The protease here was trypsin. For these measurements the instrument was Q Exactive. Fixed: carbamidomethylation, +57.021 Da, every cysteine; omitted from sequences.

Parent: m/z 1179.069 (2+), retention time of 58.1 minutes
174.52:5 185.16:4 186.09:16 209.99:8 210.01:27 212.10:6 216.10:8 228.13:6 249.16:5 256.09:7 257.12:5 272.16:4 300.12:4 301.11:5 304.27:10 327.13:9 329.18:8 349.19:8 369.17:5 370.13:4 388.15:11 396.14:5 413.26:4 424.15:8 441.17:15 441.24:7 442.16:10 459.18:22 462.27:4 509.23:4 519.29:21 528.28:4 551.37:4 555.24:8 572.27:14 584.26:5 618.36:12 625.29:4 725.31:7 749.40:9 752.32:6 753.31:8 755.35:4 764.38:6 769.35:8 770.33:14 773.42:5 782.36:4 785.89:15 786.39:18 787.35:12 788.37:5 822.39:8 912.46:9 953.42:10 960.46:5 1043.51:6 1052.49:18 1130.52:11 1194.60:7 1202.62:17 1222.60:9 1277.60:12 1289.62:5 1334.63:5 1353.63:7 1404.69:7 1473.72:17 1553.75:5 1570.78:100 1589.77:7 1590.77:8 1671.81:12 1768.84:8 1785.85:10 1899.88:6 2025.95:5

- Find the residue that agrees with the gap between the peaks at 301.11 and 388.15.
  gap=87.04; residue=serine (S); residue mass=87.03

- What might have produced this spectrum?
  NADSALNTPPVFSMYMVGLMAK [0.99]

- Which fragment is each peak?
  186.09 = b2, 216.10 = int. NT, 228.13 = int. LN, 272.16 = int. SAL, 301.11 = b3, 329.18 = int. LNT, 349.19 = y3, 388.15 = b4, 441.17 = b5-H2O, 442.16 = b5-NH3, 459.18 = b5, 462.27 = y4, 519.29 = y5, 528.28 = int. PPVFS, 555.24 = b6-NH3, 572.27 = b6, 618.36 = y6, 749.40 = y7, 769.35 = b8-H2O, 770.33 = b8-NH3, 785.89 = y14 2+, 786.39 = y14 2+ 13C, 787.35 = b8, 912.46 = y8, 1043.51 = y9, 1130.52 = y10, 1277.60 = y11, 1473.72 = y13, 1553.75 = y14-NH3, 1570.78 = y14, 1671.81 = y15, 1768.84 = y16-NH3, 1785.85 = y16

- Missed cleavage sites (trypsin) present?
  Zero.

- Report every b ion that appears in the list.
  b2, b3, b4, b5, b6 and b8.

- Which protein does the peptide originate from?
  phosphoserine transaminase (TGGT1_218780, S7V1C2), residues 297 to 318.